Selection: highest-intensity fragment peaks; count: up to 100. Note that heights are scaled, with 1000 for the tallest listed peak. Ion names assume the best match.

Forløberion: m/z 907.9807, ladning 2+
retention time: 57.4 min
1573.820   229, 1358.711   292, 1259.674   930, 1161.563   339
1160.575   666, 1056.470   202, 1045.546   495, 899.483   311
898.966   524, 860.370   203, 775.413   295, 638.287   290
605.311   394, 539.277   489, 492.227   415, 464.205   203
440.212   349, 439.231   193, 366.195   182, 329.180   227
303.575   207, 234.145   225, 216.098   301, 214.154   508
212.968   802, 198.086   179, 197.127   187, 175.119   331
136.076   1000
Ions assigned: 198.086 internal SQ-H2O | 214.154 a2 | 216.098 internal SQ | 234.145 y2 | 329.180 b3 | 439.231 b4-H2O | 440.212 b4-NH3 | 492.227 y4 | 539.277 b5-NH3 | 605.311 y5 | 775.413 y7 | 898.966 precursor-H2O^2+ | 1045.546 y11 | 1160.575 y12 | 1358.711 y14 | 1573.820 y16
Peptide: QLSQVVDGGGVGIIEESK (very high, 99%)
Chemical formula: C77H131N21O29
Explained intensity: 53%

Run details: The sample is from Bos taurus. Recorded for this sample: strain: German Holstein; material: kidney cortex and medulla; medium: total mixed ration, 15% crude protein. The proteins had been digested by trypsin. Run on Q Exactive HF.